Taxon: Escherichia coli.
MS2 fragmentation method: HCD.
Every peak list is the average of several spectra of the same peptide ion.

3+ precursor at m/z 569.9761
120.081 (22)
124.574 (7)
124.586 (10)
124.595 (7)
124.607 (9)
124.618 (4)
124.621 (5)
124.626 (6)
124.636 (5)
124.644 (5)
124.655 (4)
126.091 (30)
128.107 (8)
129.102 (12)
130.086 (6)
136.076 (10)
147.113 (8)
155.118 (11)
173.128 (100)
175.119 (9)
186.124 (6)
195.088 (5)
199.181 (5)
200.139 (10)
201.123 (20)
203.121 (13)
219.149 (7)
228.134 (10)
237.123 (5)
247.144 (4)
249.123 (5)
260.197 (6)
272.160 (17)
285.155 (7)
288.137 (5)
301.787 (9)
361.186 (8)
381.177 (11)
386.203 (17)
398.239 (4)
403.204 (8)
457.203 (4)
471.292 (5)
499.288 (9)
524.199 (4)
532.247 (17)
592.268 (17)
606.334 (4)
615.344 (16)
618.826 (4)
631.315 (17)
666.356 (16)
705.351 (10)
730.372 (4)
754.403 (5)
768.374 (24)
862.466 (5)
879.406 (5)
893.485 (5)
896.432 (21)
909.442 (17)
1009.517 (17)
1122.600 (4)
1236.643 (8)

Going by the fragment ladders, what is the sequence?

The precursor's neutral mass is 1706.906 Da, given m/z 569.9761 and charge 3+.

With water plus a proton (19.018) as the starting point, the y ladder from the C-terminus reads:
y1 175.119: +156.101 = R
y3 403.204: +228.085 = a gap consistent with M + P, or N + N
y4 532.247: +129.043 = E
y5 631.315: +99.068 = V
y6 768.374: +137.059 = H
y7 896.432: +128.058 = Q
y8 1009.517: +113.085 = L/I
y9 1122.600: +113.083 = L/I
y10 1236.643: +114.043 = N
MH+ exceeds the last y ion by 471.27, corresponding to a stretch that the mass alone does not identify

These singly charged ions give only part of the sequence: [gap 471.27]NLLQHVE[gap 228.085]R. Leu and Ile weigh the same, so both are written L.

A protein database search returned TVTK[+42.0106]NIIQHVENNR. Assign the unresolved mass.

471.27 Da is TVTK[+42.0106], whose residues add up to 471.269.
228.085 Da is NN, whose residues add up to 228.086.
Total: 1706.906 Da calculated, 1706.906 Da from the precursor.

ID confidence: very strong, 99%
Assigned peaks:
- 126.091: imm(K(ac)-NH3)
- 173.128: a2
- 175.119: y1
- 200.139: int NI-CO
- 201.123: b2
- 228.134: int NI
- 272.160: int TK[+42.0106]
- 285.155: int K[+42.0106]N
- 386.203: int TK[+42.0106]N
- 398.239: int K[+42.0106]NI
- 403.204: y3
- 457.203: int VENN
- 499.288: int TK[+42.0106]NI
- 532.247: y4
- 618.826: y10 2+
- 631.315: y5
- 754.403: y12 2+
- 768.374: y6
- 879.406: y7-NH3
- 896.432: y7
- 1009.517: y8
- 1122.600: y9
- 1236.643: y10